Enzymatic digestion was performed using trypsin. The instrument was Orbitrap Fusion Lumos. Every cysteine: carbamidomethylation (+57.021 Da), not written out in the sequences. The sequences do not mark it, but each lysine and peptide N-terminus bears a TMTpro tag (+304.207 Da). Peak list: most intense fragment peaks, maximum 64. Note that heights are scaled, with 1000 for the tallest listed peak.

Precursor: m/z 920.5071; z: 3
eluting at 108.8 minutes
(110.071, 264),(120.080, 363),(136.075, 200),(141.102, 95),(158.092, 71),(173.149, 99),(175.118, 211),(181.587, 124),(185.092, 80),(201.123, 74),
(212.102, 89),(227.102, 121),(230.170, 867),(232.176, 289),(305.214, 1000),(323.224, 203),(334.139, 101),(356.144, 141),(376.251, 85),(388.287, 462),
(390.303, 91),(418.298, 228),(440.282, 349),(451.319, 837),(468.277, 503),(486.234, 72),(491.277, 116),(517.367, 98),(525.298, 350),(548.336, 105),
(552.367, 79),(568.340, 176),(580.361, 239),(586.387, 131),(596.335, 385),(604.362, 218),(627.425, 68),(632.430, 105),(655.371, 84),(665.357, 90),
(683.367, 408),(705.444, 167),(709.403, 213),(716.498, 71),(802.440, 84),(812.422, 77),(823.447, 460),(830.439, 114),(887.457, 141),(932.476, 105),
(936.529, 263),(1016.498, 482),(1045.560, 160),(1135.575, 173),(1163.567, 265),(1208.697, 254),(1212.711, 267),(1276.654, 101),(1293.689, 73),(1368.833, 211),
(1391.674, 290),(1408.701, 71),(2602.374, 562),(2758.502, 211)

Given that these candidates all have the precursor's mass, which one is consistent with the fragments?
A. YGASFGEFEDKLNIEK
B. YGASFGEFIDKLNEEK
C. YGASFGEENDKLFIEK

B fits best. b and y ions matched to peaks: 10 for A, 16 for B and 9 for C.

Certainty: confident, 99%
Explained peaks: 451.32 (y1+), 580.36 (y2+), 709.40 (y3+), 823.45 (y4+), 936.53 (y5+), 1368.83 (y6+), 468.28 (b1+), 525.30 (b2+), 596.34 (b3+), 683.37 (b4+), 830.44 (b5+), 887.46 (b6+), 1016.50 (b7+), 1163.57 (b8+), 1276.65 (b9+), 1391.67 (b10+), 665.36 (b4-H2O+), 812.42 (b5-H2O+), 440.28 (a1+), 568.34 (a3+), 655.37 (a4+), 802.44 (a5+), 1135.58 (a8+), 334.14 (int FGE), 548.34 (int DK), 120.08 (imm F), 136.08 (imm Y), 305.21 (intact tag)